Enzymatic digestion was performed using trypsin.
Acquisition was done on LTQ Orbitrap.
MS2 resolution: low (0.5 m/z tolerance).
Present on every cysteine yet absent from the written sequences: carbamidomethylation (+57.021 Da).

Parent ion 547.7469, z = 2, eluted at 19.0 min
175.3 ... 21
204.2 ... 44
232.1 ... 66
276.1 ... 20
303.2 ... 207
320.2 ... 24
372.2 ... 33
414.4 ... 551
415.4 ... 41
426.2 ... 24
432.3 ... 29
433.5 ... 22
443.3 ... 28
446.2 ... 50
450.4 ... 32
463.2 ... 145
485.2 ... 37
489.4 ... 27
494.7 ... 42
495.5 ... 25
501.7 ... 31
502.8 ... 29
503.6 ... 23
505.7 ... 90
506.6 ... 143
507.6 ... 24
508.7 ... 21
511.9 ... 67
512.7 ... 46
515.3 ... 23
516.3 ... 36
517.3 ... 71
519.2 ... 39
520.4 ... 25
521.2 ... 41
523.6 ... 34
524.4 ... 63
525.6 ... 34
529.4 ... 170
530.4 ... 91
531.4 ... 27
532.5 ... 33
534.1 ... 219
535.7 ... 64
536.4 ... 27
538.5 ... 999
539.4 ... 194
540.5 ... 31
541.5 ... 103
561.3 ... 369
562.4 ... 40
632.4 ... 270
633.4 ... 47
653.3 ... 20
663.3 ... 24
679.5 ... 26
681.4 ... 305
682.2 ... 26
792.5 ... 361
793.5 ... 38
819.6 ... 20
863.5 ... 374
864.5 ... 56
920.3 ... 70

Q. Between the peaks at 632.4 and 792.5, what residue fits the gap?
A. The gap equals 160.1 and corresponds to cysteine (C) with carbamidomethylation, which has a residue mass of 160.0.

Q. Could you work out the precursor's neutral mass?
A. 1093.479 Da, calculated as (m/z − 1.00728) × 2.

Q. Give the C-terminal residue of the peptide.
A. That is arginine (R).

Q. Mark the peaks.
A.
538.5  precursor-H2O(2+)
414.4  y4
863.5  y8
561.3  y5
792.5  y7
681.4  b6
632.4  y6
534.1  b5
303.2  b3
463.2  b4
920.3  b9
232.1  b2
864.5  y8 13C
633.4  y6 13C
204.2  a2
415.4  y4 13C
562.4  y5 13C
793.5  y7 13C
516.3  b5-H2O
682.2  b6 13C
663.3  b6-H2O
175.3  y1
653.3  a6

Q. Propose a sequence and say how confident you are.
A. CAACAFPAAR
Estimated probability: 0.99

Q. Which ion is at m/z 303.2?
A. Assignment for m/z 303.2: b3, i.e. the first 3 residues (CAA), charge 1+.

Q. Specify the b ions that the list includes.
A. b2, b3, b4, b5, b6 and b9.

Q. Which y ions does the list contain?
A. y1, y4, y5, y6, y7 and y8.

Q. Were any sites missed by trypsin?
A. Zero.